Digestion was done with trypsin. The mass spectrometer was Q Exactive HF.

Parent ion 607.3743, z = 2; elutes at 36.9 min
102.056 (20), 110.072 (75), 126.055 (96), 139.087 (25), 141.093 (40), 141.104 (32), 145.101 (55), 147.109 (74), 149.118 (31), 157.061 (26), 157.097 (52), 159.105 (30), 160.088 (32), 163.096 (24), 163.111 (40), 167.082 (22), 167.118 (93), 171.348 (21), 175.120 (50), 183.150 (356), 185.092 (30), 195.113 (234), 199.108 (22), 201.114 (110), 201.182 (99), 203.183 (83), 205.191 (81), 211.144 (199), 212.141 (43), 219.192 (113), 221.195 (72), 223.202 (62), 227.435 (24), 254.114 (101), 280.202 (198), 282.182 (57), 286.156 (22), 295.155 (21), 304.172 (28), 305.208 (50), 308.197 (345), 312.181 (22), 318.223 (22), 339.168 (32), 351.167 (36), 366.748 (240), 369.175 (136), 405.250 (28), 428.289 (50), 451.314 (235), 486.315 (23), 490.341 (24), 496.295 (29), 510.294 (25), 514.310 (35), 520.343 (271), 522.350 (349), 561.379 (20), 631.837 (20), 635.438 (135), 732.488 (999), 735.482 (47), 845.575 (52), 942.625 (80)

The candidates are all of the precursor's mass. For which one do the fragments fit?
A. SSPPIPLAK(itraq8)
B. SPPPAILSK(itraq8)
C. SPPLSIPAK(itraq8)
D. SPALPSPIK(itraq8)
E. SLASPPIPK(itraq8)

A, which is SSPPIPLAK(itraq8). b and y ions matched to peaks: 9 for A, 2 for B, 5 for C, 2 for D and 2 for E.

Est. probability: 99%
Peak identities:
157.061,b2-H2O
157.097,SP-CO internal
167.082,SP-H2O internal
167.118,PP-CO internal
183.150,PI-CO internal
185.092,SP internal
195.113,PP internal
211.144,PI internal
254.114,b3-H2O
282.182,PLA internal
308.197,PPI internal
351.167,b4-H2O
366.748,y4++
369.175,b4
405.250,PPIP internal
451.314,y1
520.343,y7++
522.350,y2
635.438,y3
732.488,y4
845.575,y5
942.625,y6